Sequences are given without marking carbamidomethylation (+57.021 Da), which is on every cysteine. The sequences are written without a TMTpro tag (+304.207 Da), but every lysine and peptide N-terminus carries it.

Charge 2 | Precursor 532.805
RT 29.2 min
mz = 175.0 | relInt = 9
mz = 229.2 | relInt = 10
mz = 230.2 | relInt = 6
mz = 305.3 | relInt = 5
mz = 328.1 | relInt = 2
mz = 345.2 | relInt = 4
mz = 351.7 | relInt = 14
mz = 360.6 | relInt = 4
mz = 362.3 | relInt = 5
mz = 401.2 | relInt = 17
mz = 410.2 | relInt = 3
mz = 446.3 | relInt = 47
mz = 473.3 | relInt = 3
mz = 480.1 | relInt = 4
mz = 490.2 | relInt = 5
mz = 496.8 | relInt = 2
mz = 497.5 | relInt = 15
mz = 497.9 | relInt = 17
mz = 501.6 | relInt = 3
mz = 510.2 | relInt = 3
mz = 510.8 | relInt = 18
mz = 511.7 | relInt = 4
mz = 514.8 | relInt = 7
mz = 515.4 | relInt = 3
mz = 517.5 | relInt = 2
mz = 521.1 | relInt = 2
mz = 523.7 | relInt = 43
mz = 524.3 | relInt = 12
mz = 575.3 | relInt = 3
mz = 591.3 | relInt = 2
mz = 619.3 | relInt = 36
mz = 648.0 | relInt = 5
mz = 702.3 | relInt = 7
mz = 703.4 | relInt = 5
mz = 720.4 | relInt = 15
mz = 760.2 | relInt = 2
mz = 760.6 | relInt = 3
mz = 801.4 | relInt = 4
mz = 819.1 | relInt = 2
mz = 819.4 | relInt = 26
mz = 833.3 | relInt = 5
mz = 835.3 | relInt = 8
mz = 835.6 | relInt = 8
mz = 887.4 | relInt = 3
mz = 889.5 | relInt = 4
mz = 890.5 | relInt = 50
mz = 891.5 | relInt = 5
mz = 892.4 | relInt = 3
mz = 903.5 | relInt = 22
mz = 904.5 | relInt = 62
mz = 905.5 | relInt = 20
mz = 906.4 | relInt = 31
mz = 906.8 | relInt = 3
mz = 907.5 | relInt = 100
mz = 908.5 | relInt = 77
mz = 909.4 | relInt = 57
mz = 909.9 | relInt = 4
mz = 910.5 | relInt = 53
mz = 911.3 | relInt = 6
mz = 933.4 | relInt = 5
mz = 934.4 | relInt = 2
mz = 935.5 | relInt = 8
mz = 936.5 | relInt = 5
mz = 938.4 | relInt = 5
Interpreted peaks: 175.0 y1, 229.2 y2-NH3, 345.2 y3, 362.3 b1, 446.3 y4, 473.3 b2-NH3, 490.2 b2, 523.7 p-H2O^2, 575.3 y5, 591.3 a3, 619.3 b3, 702.3 b4-H2O, 720.4 b4, 801.4 b5-H2O, 819.4 b5, 890.5 b6, 891.5 b6 iso1
ID: GQETVAR
Estimated confidence: confident
Chemical formula: C38[13C]7H78N12[15N]2O15 | Calculated mass: 1063.5947 Da | Share of listed intensity explained: 30% | Bonds covered: 6 of 6 | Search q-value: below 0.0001 | Precursor neutral mass: 1063.595 Da | Residues the ladder does not order: none

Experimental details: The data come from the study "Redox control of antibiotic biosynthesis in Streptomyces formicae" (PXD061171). Organism: Streptomyces formicae. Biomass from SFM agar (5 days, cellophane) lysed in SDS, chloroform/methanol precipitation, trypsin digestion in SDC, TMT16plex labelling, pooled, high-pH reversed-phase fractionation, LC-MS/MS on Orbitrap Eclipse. The sample: material: whole-cell biomass; medium: SFM agar; time: 5 days growth. Proteins were digested with trypsin. Instrument and fragmentation method: Orbitrap Eclipse, CID. Fragments were measured at unit resolution, so match them within 0.5 m/z.